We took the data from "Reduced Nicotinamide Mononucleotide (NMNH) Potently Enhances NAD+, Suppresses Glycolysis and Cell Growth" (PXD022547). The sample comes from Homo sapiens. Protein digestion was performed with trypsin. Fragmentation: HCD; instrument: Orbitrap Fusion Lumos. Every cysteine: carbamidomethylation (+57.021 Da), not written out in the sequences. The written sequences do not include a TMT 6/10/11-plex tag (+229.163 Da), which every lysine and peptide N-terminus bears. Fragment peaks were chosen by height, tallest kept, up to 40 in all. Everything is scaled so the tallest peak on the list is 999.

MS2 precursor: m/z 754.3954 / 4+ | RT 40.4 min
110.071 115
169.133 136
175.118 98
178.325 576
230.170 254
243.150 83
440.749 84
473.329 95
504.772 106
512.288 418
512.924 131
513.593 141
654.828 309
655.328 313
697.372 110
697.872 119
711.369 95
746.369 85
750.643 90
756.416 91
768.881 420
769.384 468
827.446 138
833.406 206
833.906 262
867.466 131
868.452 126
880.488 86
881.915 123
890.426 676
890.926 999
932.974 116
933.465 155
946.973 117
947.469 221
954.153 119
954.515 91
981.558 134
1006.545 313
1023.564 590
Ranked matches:
  VREEHQGENLDENLVPVAAAEGRPR	99%
Molecular formula: C124[13C]4H209N40[15N]O43; Precursor error: -0.3 ppm; Explained intensity: 75%; Bonds covered: 13 of 24; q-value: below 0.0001; Protein match: E3 ubiquitin-protein ligase AMFR (AMFR, Q9UKV5); Species: Homo sapiens; Neutral mass: 3013.552 Da
Fragment ions:
| m/z | ion |
|---|---|
| 110.071 | immonium H |
| 175.118 | y1 |
| 230.170 | whole tag |
| 243.150 | y4(2+) |
| 440.749 | b5(2+) |
| 504.772 | b6(2+) |
| 512.288 | y10(2+) |
| 512.924 | b11(3+) |
| 654.828 | b9(2+) |
| 655.328 | b9(2+) 13C |
| 711.369 | b10(2+) |
| 756.416 | y7 |
| 768.881 | b11(2+) |
| 769.384 | b11(2+) 13C |
| 827.446 | y8 |
| 833.406 | b12(2+) |
| 833.906 | b12(2+) 13C |
| 880.488 | b5 |
| 881.915 | b13-17(2+) |
| 890.426 | b13(2+) |
| 890.926 | b13(2+) 13C |
| 946.973 | b14(2+) |
| 947.469 | b14(2+) 13C |
| 1006.545 | y10-17 |
| 1023.564 | y10 |